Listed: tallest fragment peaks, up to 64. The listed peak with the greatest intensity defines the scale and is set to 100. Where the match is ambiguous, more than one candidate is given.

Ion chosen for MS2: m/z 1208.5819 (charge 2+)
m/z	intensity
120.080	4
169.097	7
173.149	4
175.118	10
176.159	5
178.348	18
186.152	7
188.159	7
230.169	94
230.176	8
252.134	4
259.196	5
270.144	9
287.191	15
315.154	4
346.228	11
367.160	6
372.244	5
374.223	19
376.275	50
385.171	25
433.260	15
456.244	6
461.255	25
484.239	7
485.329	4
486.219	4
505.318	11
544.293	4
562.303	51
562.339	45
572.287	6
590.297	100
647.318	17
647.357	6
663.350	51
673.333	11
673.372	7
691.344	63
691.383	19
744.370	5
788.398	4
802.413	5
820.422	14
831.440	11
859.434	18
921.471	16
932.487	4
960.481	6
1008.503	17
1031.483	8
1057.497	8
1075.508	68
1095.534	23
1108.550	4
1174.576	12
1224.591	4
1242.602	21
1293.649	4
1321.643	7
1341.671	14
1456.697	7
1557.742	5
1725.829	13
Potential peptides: {"(tmt)-GSSETPATDVFSSTEEGEK(tmt)": "90%"}
Molecular formula: C96[13C]8H164N22[15N]2O41; Backbone bonds with an ion: 18 of 18; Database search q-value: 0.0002; Source protein: 26S proteasome non-ATPase regulatory subunit 12 (Psmd12, Q9D8W5); Position in protein: 331-349; Taxon: Mus musculus
Assignments: 120.080 = Imm-F, 169.097 = PA internal, 230.169 = intact tag, 252.134 = TPA-H2O internal, 259.196 = a1, 270.144 = TPA internal, 287.191 = b1, 346.228 = a2, 374.223 = b2, 376.275 = y1, 385.171 = PATD internal, 433.260 = a3, 461.255 = b3, 484.239 = PATDV internal, 505.318 = y2, 562.303 = a4, 562.339 = y3, 572.287 = b4-H2O, 590.297 = b4, 663.350 = a5, 673.333 = b5-H2O, 673.372 = y4-H2O, 691.344 = b5, 691.383 = y4, 788.398 = b6, 802.413 = y5-H2O, 820.422 = y5, 831.440 = a7, 859.434 = b7, 921.471 = y6, 932.487 = a8, 960.481 = b8, 1008.503 = y7, 1057.497 = b9-H2O, 1075.508 = b9, 1095.534 = y8, 1174.576 = b10, 1224.591 = y9-H2O, 1242.602 = y9, 1293.649 = a11, 1321.643 = b11, 1341.671 = y10, 1456.697 = y11, 1557.742 = y12

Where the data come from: Organisms in this study: Homo sapiens and Mus musculus. Conditions of this sample: material: patient-derived xenograft tumor; clinical group: ER-positive breast cancer; fraction: 05. The protein sample was treated with trypsin for digestion. The peptide ions were fragmented by HCD; the mass spectrometer was LTQ Orbitrap.